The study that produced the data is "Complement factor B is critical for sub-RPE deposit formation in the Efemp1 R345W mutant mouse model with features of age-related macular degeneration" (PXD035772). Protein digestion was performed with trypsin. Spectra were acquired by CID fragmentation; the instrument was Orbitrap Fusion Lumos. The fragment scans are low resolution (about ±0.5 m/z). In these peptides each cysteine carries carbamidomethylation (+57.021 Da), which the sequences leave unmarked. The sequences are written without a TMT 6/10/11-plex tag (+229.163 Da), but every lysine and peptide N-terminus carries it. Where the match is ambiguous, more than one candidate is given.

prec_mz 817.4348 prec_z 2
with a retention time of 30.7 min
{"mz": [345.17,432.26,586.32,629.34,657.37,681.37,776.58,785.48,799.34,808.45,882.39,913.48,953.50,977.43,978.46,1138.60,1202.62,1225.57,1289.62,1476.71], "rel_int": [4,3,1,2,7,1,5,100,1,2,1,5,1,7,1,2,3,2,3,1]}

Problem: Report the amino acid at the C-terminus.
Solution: That is lysine (K).

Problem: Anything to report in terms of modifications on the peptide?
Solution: Yes, specifically oxidation on M11.

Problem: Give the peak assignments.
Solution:
- 345.17: b1
- 432.26: b2
- 586.32: b4
- 629.34: a5
- 657.37: b5
- 681.37: y4
- 808.45: p-H2O 2+
- 882.39: b7
- 953.50: b8
- 977.43: y7
- 978.46: y7 isotope
- 1202.62: y10
- 1289.62: y11

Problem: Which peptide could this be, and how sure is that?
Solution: DSPGAPQAGTM(+15.99)K
Confidence in the match: 99%